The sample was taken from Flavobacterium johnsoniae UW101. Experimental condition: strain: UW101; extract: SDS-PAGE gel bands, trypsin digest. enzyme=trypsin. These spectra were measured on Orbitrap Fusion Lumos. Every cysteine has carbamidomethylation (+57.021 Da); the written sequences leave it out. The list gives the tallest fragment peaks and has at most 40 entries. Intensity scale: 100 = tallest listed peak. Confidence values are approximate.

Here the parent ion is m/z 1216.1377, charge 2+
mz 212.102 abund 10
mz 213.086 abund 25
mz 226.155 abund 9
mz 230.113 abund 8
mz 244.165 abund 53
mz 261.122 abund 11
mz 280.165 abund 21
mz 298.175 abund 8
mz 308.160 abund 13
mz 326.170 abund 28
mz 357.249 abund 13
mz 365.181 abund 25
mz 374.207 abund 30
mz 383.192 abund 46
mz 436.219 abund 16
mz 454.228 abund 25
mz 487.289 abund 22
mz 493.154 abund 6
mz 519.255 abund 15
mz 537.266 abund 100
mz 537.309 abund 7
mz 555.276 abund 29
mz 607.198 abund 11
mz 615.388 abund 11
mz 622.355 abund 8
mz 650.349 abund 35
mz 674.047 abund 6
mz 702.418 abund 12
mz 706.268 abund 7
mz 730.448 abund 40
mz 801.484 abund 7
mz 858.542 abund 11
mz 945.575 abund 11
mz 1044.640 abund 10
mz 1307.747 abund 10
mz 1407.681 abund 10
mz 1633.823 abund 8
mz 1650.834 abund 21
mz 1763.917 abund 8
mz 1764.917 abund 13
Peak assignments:
y2: 244.165
y3: 357.249
y6: 730.448
y7: 858.542
y8: 945.575
y9: 1044.640
y14: 1650.834
y15: 1763.917
b2: 213.086
b3: 326.170
b4: 383.192
b5: 454.228
b6: 555.276
y2-H2O: 226.155
b3-H2O: 308.160
b4-H2O: 365.181
b5-H2O: 436.219
b6-H2O: 537.266
b7-H2O: 650.349
a3: 298.175
internal GAT-H2O: 212.102
internal GAT: 230.113
internal PY: 261.122
internal PYL: 374.207
internal PYLL: 487.289
internal DDFD: 493.154
y15 isotope: 1764.917
Best candidate: (+26)-EGLGATLINDDFDVSKPYLLPK 0.90
Mods: an acetaldehyde adduct on the N-terminus | Matched intensity: 83% | Bonds covered: 13 of 21 | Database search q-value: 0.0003 | Species: Flavobacterium johnsoniae | Precursor neutral mass: 2430.261 Da | Order not shown by the fragments: E1-G2, N9-D13, P17-L19, P21-K22